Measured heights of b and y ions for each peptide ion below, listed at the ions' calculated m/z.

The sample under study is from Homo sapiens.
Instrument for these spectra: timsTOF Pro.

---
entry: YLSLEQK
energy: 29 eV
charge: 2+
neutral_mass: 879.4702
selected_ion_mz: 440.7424
mass: [717.414, 604.330, 517.298, 404.214, 275.171]
I: [75, 100, 43, 34, 39]
ann: ["y6", "y5", "y4", "y3", "y2"]

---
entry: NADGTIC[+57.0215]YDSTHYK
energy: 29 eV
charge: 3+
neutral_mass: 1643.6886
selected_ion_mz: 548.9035
mass: [1186.520, 1073.436, 913.405, 750.342, 732.298, 730.312, 672.798, 635.315, 548.283, 537.221, 459.183, 457.206, 447.235, 375.674, 310.176]
I: [43, 44, 35, 73, 36, 52, 78, 40, 57, 100, 41, 47, 45, 59, 83]
ann: ["y9", "y8", "y7", "y6", "b7", "y12^2", "y11^2", "y5", "y4", "y8^2", "b5", "y7^2", "y3", "y6^2", "y2"]

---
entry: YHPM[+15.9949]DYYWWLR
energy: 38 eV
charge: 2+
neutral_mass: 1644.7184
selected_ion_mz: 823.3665
mass: [1358.530, 1345.603, 1248.551, 986.488, 823.425, 660.362, 301.130]
I: [88, 68, 100, 42, 45, 59, 72]
ann: ["b9", "y9", "y8", "y6", "y5", "y4", "b2"]

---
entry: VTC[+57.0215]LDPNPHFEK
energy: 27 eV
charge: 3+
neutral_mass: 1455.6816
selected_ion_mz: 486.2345
mass: [1096.542, 983.458, 868.431, 800.361, 771.378, 657.336, 589.265, 560.283, 474.238, 434.719, 423.224, 329.171]
I: [31, 68, 72, 36, 52, 57, 33, 62, 17, 100, 25, 23]
ann: ["y9", "y8", "y7", "b7", "y6", "y5", "b5", "y4", "b4", "y7^2", "y3", "y5^2"]

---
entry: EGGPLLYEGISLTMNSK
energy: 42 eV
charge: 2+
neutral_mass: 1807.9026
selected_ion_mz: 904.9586
mass: [1242.604, 1079.540, 1029.525, 950.498, 893.476, 780.392, 730.377, 580.276, 567.314, 454.230]
I: [23, 47, 53, 91, 54, 95, 98, 72, 87, 100]
ann: ["y11", "y10", "b10", "y9", "y8", "y7", "b7", "y5", "b6", "b5"]

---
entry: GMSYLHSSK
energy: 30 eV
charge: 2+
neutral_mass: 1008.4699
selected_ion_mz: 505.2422
mass: [952.456, 821.415, 734.383, 689.308, 571.320, 458.236, 321.177]
I: [26, 100, 33, 55, 34, 51, 23]
ann: ["y8", "y7", "y6", "b6", "y5", "y4", "y3"]

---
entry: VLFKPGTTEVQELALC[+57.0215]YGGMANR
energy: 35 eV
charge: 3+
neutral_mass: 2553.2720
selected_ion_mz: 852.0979
mass: [1513.826, 1482.683, 1329.705, 1225.582, 1200.662, 1171.567, 1112.498, 1098.047, 1072.604, 1041.460, 1033.985, 1032.527, 1004.016, 973.535, 928.376, 893.974, 844.493, 768.346, 757.417, 743.445, 741.845, 721.898, 677.816, 665.356, 613.294, 605.282, 600.835, 556.752, 548.261, 536.805, 521.234, 491.239, 488.323, 487.271, 464.692, 360.228, 360.199]
I: [45, 41, 14, 43, 36, 45, 44, 37, 26, 27, 62, 35, 52, 55, 35, 35, 36, 85, 33, 25, 45, 66, 52, 62, 49, 100, 53, 39, 56, 37, 84, 34, 51, 49, 60, 39, 46]
ann: ["b14", "y13", "b12", "y11", "b11", "y21^2", "y10", "b20^2", "b10", "y9", "y19^2", "b19^2", "b18^2", "b9", "y8", "b16^2", "b8", "y7", "b14^2", "b7", "y13^2", "b13^2", "y12^2", "b12^2", "y11^2", "y6", "b11^2", "y10^2", "y5", "b10^2", "y9^2", "y4", "b4", "b9^2", "y8^2", "b3", "y3"]

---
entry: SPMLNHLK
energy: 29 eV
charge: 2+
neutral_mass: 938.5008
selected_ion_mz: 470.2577
mass: [852.476, 755.423, 680.318, 624.383, 511.299, 429.217, 397.256, 260.197]
I: [38, 55, 50, 43, 100, 83, 16, 67]
ann: ["y7", "y6", "b6", "y5", "y4", "b4", "y3", "y2"]

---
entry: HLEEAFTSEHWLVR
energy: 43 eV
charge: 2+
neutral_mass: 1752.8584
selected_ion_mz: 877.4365
mass: [1503.723, 1245.637, 1174.600, 1027.532, 926.484, 839.452, 828.389, 727.341, 710.410, 580.273, 573.351, 509.235, 387.271, 380.193, 251.150]
I: [23, 42, 35, 19, 39, 39, 58, 55, 61, 74, 65, 81, 61, 58, 100]
ann: ["y12", "y10", "y9", "y8", "y7", "y6", "b7", "b6", "y5", "b5", "y4", "b4", "y3", "b3", "b2"]

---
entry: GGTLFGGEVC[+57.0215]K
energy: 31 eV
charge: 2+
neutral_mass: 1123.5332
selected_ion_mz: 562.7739
mass: [909.450, 796.366, 719.336, 649.297, 592.276, 406.212, 329.182, 307.143, 216.098]
I: [47, 100, 54, 89, 60, 66, 75, 56, 66]
ann: ["y8", "y7", "b8", "y6", "y5", "y3", "b4", "y2", "b3"]

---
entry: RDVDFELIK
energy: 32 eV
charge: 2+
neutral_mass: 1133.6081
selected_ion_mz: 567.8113
mass: [988.510, 875.426, 863.487, 762.342, 649.392, 633.299, 502.324, 486.231, 272.135, 260.197]
I: [24, 100, 19, 39, 11, 26, 17, 26, 17, 25]
ann: ["b8", "b7", "y7", "b6", "y5", "b5", "y4", "b4", "b2", "y2"]

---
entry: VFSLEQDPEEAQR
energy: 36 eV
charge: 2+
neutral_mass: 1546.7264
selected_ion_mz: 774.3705
mass: [1301.597, 1101.481, 972.438, 844.380, 819.388, 729.353, 704.361, 632.300, 576.303, 374.215, 334.176]
I: [14, 44, 44, 71, 73, 100, 57, 23, 36, 40, 43]
ann: ["y11", "y9", "y8", "y7", "b7", "y6", "b6", "y5", "b5", "y3", "b3"]

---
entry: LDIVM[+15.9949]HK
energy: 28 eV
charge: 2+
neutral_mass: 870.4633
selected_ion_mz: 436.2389
mass: [758.387, 643.360, 530.276, 431.207, 284.172]
I: [47, 68, 62, 100, 59]
ann: ["y6", "y5", "y4", "y3", "y2"]